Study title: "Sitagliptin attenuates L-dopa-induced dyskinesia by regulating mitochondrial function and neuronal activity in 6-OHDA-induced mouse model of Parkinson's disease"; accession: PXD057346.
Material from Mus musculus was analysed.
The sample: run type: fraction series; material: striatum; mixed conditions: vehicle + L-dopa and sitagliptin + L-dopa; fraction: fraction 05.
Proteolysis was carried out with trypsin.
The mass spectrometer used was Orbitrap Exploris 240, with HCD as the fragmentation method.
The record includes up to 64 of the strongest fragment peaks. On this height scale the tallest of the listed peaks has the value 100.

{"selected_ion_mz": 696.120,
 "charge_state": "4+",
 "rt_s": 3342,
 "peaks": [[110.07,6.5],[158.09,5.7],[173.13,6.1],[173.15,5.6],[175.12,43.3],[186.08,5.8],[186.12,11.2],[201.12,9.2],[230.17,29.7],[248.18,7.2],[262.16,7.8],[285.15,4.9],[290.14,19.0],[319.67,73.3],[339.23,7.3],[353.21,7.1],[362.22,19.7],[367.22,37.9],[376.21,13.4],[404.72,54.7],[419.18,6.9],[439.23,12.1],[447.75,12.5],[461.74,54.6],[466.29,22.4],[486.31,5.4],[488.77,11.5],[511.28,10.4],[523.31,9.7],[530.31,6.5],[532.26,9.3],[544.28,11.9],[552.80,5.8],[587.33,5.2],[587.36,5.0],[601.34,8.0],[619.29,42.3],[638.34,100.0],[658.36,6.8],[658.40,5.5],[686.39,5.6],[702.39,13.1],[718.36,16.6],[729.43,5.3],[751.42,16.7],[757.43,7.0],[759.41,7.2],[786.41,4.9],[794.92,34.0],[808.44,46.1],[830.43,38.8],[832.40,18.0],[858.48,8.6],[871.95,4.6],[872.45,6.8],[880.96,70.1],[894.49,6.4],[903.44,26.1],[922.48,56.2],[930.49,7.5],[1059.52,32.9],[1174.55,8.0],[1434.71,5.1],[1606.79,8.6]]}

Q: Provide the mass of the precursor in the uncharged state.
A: 2780.451 Da, from (m/z − 1.00728) × 4.

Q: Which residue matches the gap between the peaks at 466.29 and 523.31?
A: Gap of 57.02 observed, consistent with residue mass 57.02 for glycine (G).

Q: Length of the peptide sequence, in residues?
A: A total of 23 residues.

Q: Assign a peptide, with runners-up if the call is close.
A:
1. (tmt)-HVGDLGNVTAGK(tmt)DGVANVSIEDR (0.99)

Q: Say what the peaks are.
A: 110.07 -> immonium H, 158.09 -> y1-NH3, 173.13 -> internal-VT-CO, 175.12 -> y1, 186.08 -> internal-AN, 201.12 -> internal-VT, 230.17 -> whole tag, 262.16 -> b3++, 285.15 -> internal-LGN, 290.14 -> y2, 319.67 -> b4++, 339.23 -> a1, 367.22 -> b1, 376.21 -> b5++, 404.72 -> b6++, 419.18 -> y3, 461.74 -> b7++, 466.29 -> b2, 486.31 -> internal-AGK(tmt), 511.28 -> b8++, 523.31 -> b3, 530.31 -> internal-GK(tmt)D, 532.26 -> y4, 552.80 -> b9-H2O++, 587.36 -> internal-TAGK(tmt), 601.34 -> internal-AGK(tmt)D, 619.29 -> y5, 638.34 -> b4, 718.36 -> y6, 751.42 -> b5, 786.41 -> y13-NH3++, 794.92 -> y13++, 808.44 -> b6, 830.43 -> y14++, 832.40 -> y7, 871.95 -> y15-H2O++, 872.45 -> y15-NH3++, 880.96 -> y15++, 894.49 -> a7, 903.44 -> y8, 922.48 -> b7, 930.49 -> y16++, 1059.52 -> y10, 1174.55 -> y11

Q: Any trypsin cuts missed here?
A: n = 1; after K12.

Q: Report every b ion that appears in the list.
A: b1, b2, b3, b4, b5, b6, b7 and b8.

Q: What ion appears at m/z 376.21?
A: The ion b5++ gives the peak at m/z 376.21; it corresponds to the first 5 residues (HVGDL), charge 2+.